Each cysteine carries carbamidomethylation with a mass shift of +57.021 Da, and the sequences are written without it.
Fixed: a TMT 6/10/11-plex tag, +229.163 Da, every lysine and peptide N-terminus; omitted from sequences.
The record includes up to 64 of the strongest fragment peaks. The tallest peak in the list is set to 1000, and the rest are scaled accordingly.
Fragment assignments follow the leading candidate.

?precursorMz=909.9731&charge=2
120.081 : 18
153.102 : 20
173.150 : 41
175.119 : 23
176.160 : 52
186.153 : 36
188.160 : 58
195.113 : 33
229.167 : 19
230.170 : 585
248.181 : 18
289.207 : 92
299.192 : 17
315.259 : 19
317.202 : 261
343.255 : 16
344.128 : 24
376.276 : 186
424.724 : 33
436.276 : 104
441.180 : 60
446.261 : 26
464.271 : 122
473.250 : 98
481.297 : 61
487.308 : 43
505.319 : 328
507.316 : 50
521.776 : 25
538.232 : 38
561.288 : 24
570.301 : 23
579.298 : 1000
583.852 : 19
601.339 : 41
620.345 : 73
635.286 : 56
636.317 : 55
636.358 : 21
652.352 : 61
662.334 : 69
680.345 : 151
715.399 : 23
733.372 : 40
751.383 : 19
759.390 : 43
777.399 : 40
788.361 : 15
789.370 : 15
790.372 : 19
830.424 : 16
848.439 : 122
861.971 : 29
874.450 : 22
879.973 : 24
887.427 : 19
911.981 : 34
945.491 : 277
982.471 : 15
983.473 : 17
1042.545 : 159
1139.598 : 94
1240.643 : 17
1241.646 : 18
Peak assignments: 120.081 is imm(F); 195.113 is PP internal; 230.170 is intact tag; 289.207 is a1; 317.202 is b1; 344.128 is PMD internal; 376.276 is y1; 436.276 is a2; 441.180 is PPMD internal; 446.261 is b2-H2O; 464.271 is b2; 473.250 is y6^2; 487.308 is y2-H2O; 505.319 is y2; 521.776 is y7^2; 538.232 is PPPMD internal; 561.288 is b3-H2O; 570.301 is y8^2; 579.298 is b3; 620.345 is y3; 635.286 is PPPPMD internal; 652.352 is a4; 662.334 is b4-H2O; 680.345 is b4; 733.372 is y4-H2O; 751.383 is y4; 759.390 is b5-H2O; 777.399 is b5; 830.424 is y5-H2O; 848.439 is y5; 874.450 is b6; 945.491 is y6; 1042.545 is y7; 1139.598 is y8; 1240.643 is y9; 1241.646 is y9 isotope
Top hit: SFDTPPPPMDEK
Match confidence: 99%
Alternatives: none found
Mods: only the fixed ones | Molecular formula: C76[13C]8H129N15[15N]2O25S | Theoretical neutral mass: 1817.9275 Da | Mass error: +2.3 ppm | Bonds covered: 11 of 11 | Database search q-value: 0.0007 | From protein: Phosphoglycerate mutase 2 (Pgam2, O70250) | Position in protein: 118-129 | Taxon: Mus musculus | Precursor neutral mass: 1817.932 Da

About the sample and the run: Biological source: Mus musculus. Experimental condition: strain: C57BL/6 background; material: tibialis anterior muscle; health: mixed: healthy and Duchenne muscular dystrophy models; time: 80 weeks of age; multiplexed genotypes: wild type, mdx, mdx52 (3 mice each); fraction: IEF fraction 20. enzyme=trypsin. Instrument: Q Exactive; fragmentation: HCD.